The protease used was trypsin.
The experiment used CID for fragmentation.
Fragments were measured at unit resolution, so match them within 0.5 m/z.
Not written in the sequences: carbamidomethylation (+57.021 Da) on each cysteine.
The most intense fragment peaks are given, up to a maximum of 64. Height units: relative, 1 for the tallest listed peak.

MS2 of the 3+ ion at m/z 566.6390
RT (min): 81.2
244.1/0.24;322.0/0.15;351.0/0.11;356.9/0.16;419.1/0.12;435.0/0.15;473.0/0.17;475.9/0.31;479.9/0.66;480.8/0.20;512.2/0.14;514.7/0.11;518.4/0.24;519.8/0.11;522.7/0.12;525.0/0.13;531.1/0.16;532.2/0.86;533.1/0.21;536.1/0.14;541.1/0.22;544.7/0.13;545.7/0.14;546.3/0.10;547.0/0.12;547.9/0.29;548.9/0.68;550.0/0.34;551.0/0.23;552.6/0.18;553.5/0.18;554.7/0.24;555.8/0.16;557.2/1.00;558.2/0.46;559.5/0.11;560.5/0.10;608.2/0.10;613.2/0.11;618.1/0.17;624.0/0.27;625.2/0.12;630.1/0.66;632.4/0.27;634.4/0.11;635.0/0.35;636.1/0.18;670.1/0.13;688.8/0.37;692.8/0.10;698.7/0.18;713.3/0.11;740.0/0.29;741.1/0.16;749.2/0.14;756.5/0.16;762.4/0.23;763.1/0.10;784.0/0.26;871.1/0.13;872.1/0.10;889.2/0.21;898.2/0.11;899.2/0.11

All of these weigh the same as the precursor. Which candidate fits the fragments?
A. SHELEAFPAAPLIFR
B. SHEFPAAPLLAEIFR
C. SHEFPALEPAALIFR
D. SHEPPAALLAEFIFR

The answer is B.

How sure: almost certain
Peak annotations:
y2 322.0
b8^2 419.1
b9^2 475.9
y8^2 479.9
b10^2 532.2
b12^2 632.4
b13^2 688.8
b14^2 762.4